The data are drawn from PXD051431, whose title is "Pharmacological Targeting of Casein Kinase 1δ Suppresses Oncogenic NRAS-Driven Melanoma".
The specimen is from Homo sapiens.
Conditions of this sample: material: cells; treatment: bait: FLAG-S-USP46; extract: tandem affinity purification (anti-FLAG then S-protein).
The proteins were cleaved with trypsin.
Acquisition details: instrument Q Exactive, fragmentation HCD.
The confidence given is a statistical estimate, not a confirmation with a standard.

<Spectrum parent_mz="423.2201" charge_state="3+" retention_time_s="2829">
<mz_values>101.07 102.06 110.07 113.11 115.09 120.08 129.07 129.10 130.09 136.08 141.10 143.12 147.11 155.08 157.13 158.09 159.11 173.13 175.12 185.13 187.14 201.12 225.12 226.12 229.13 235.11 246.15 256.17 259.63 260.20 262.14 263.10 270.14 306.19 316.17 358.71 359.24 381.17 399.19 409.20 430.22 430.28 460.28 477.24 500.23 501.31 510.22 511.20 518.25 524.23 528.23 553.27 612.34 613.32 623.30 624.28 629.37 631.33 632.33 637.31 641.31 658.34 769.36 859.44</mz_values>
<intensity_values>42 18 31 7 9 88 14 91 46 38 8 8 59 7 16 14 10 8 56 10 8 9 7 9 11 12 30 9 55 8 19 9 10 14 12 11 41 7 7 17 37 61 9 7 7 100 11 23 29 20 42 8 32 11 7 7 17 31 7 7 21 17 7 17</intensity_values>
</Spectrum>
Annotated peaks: none
Shortlist: none found